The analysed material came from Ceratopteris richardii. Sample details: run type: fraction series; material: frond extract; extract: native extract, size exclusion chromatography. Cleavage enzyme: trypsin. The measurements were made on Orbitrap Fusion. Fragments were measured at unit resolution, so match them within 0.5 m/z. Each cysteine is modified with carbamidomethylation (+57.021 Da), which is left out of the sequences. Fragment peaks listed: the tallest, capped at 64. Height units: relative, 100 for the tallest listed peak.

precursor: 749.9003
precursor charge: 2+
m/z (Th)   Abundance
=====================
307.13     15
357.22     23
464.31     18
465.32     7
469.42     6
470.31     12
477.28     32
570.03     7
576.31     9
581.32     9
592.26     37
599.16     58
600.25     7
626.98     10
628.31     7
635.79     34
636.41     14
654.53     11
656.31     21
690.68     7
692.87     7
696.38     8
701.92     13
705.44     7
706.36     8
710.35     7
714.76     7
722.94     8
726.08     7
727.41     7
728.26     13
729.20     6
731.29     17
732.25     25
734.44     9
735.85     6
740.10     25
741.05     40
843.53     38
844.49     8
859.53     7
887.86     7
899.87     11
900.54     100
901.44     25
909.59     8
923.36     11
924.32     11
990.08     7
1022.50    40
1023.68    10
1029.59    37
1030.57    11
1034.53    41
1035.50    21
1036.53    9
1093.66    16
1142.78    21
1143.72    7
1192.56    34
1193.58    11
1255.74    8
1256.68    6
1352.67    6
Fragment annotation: 307.13 is y2+, 477.28 is y4+, 576.31 is y5+, 843.53 is y8+, 900.54 is y9+, 1029.59 is y10+, 1142.78 is y11+, 635.79 is y12++, 357.22 is b3+, 470.31 is b4+, 599.16 is b5+, 656.31 is b6+, 1022.50 is b10+, 1093.66 is b11+, 1192.56 is b12+, 1352.67 is b13+, 626.98 is y12-H2O++, 581.32 is b5-H2O+, 628.31 is a6+, 741.05 is p-H2O++, 600.25 is b5+ isotope, 844.49 is y8+ isotope, 901.44 is y9+ isotope, 1023.68 is b10+ isotope, 1030.57 is y10+ isotope, 1143.72 is y11+ isotope, 1193.58 is b12+ isotope
Likeliest peptide: DIQLEGPGLVAVCK
Chance of being right: 99%
Could also be: none close
Mods: only the fixed ones | Molecular formula: C65H111N17O21S | Theoretical neutral mass: 1497.7861 Da | Bonds covered: 10 of 13 | Protein: Cyanovirin-N domain-containing protein (KP509_22G070200, A0A8T2S674) | Residues: 36-49 | Measured neutral mass: 1497.786 Da | Order taken from the database: D1-I2, P7-L9